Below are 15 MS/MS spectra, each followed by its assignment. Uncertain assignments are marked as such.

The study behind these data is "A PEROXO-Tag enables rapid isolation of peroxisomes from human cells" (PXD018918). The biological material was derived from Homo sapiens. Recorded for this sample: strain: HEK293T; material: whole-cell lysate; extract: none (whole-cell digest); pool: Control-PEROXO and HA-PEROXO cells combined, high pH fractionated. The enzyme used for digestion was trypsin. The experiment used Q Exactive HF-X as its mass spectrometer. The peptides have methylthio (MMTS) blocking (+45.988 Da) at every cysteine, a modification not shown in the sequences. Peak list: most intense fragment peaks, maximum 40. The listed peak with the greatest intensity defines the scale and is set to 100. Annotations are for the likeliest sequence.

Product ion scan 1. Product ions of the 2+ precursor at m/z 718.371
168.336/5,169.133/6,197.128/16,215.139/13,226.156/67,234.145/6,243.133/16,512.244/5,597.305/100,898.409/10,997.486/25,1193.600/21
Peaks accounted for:
234.145: y2
898.409: y8
997.486: y9
1193.600: y11
597.305: y11²⁺
243.133: b2
215.139: a2
169.133: internal PV-CO
197.128: internal PV
Interpretation: LEPVVSDAIYDSK, 90%

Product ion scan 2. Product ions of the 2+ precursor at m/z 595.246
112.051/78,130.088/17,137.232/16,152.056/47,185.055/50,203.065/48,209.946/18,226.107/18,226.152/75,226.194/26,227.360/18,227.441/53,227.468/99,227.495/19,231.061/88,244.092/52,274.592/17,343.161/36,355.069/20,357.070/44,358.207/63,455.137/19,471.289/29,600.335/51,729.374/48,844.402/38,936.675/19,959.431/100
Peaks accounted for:
358.207: y4
471.289: y5
600.335: y6
729.374: y7
844.402: y8
959.431: y9
231.061: b2
130.088: y1-NH3
226.152: y2-H2O
203.065: a2
Interpretation: DDDDEEIGGPK, 99%

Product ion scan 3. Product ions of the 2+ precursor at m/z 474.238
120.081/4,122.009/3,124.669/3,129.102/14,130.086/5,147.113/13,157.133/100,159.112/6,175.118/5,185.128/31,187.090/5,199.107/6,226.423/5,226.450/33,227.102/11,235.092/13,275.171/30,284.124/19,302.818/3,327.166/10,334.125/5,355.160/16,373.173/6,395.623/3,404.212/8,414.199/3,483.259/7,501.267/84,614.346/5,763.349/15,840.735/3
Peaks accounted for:
147.113: y1
275.171: y3
404.212: y4
501.267: y5
614.346: y6
763.349: y7
185.128: b2
334.125: b3
129.102: y1-H2O
130.086: y1-NH3
483.259: y5-H2O
373.173: y7-H2O²⁺
157.133: a2
199.107: internal PE-CO
227.102: internal PE
284.124: internal PEG
355.160: internal PEGA
Interpretation: AICIPEGAK, 99%

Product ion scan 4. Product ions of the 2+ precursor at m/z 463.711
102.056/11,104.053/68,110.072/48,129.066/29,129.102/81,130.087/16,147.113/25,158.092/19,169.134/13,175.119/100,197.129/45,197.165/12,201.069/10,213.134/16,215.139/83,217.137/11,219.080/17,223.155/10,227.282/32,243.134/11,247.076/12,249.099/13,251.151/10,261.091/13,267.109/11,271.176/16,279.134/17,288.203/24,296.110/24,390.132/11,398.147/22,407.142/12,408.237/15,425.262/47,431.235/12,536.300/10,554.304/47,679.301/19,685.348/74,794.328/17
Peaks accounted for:
147.113: y1
296.110: y2
129.102: y1-H2O
130.087: y1-NH3
407.142: y3-H2O
102.056: immonium E
104.053: immonium M
Interpretation: KLMEECK, 90%

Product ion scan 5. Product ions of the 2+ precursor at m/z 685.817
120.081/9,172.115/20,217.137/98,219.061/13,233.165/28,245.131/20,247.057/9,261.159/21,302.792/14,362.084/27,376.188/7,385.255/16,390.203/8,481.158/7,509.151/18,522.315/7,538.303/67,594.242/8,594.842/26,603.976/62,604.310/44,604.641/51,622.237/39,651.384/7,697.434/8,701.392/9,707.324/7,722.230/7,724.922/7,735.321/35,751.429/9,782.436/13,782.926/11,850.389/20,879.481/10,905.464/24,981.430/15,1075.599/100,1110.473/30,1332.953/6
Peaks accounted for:
701.392: y6
850.389: y7
981.430: y8
1110.473: y9
261.159: b2
390.203: b3
233.165: a2
120.081: immonium F
Interpretation: FLEMCNDLLAR, 90%

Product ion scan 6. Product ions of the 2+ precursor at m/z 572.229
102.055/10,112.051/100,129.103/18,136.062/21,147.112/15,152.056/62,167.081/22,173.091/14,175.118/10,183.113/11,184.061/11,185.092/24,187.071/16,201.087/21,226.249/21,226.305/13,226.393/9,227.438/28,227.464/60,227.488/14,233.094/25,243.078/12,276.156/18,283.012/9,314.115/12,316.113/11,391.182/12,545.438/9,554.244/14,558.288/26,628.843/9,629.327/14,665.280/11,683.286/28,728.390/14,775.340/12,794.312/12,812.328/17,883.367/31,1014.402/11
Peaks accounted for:
147.112: y1
276.156: y2
391.182: y3
554.244: y4
683.286: y5
812.328: y6
883.367: y7
1014.402: y8
129.103: y1-H2O
665.280: y5-H2O
794.312: y6-H2O
243.078: b2-H2O
314.115: b3-H2O
102.055: a1
233.094: a2
Interpretation: EMAEEYDEK, 99%

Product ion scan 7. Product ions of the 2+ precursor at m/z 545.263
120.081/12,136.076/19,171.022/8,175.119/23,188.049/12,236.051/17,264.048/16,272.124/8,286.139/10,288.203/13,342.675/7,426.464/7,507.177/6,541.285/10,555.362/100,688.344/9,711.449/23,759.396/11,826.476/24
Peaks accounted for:
175.119: y1
555.362: y5
711.449: y7
826.476: y8
264.048: b2
236.051: a2
272.124: internal DGV
Interpretation: NCDGVPALVR, 90%

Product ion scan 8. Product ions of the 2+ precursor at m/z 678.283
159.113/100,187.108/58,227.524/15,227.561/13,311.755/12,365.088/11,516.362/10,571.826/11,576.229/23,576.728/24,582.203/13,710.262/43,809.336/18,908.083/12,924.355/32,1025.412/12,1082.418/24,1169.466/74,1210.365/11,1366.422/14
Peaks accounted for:
582.203: y4
710.262: y5
809.336: y6
924.355: y7
1025.412: y8
1082.418: y9
1169.466: y10
187.108: b2
576.229: y10-H2O²⁺
576.728: y10-NH3²⁺
159.113: a2
Interpretation: SVSGTDVQEECR, 99%

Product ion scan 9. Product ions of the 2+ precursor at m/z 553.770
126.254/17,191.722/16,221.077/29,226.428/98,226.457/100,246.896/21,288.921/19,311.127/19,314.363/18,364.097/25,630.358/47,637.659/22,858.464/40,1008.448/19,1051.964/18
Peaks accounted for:
630.358: y6
858.464: y8
364.097: b3
221.077: a2
Interpretation: VCDIAAELAR, 90%

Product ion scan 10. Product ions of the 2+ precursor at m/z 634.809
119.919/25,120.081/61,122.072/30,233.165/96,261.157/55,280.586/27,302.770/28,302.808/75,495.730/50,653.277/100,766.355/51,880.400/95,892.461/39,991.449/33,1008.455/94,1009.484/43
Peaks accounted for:
653.277: y5
766.355: y6
880.400: y7
1008.455: y8
261.157: b2
495.730: y8-H2O²⁺
233.165: a2
120.081: immonium F
Interpretation: IFQNLCDITR, 90%

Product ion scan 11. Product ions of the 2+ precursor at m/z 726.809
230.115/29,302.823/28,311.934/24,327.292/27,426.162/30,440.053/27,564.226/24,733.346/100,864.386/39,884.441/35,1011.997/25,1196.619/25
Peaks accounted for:
733.346: y7
864.386: y8
426.162: b3
Interpretation: FDYYMPAIAGCR, 90%

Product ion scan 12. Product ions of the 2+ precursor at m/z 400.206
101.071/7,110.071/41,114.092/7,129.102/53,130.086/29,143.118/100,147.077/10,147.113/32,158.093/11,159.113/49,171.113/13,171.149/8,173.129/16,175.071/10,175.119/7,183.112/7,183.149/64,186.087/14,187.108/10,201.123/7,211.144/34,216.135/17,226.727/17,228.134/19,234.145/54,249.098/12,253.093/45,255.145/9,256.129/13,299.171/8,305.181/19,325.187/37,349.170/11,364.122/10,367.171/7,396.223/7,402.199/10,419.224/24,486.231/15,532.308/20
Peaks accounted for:
147.113: y1
129.102: y1-H2O
130.086: y1-NH3
187.108: y2-NH3
216.135: a3
101.071: immonium Q
110.071: immonium H
Interpretation: TAASHQGK, 55%

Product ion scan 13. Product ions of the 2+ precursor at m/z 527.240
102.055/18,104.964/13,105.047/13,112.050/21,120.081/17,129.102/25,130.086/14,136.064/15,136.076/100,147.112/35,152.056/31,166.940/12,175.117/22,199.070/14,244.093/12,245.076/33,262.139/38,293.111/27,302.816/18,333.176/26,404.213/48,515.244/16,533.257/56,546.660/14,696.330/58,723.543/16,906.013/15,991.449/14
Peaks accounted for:
147.112: y1
262.139: y2
333.176: y3
404.213: y4
533.257: y5
245.076: b2
129.102: y1-H2O
130.086: y1-NH3
515.244: y5-H2O
102.055: a1
293.111: internal YE
136.076: immonium Y
Interpretation: EDLYEAADK, 99%

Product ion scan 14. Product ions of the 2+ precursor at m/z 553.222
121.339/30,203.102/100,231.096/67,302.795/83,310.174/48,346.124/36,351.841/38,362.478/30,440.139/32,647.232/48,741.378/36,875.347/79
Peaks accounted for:
310.174: y2
647.232: y5
875.347: y7
231.096: b2
346.124: b3
203.102: a2
Interpretation: TEDLGCMYK, 99%

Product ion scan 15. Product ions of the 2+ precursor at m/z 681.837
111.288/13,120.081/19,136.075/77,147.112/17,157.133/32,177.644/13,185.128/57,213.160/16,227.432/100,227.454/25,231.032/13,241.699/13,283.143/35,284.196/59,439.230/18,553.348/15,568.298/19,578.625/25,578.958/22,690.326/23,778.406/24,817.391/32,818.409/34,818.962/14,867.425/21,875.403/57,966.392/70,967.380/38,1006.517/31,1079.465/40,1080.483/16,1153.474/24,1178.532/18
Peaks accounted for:
147.112: y1
817.391: y7
966.392: y8
1079.465: y9
1178.532: y10
185.128: b2
284.196: b3
157.133: a2
Interpretation: AIVICPTDEDLK, 90%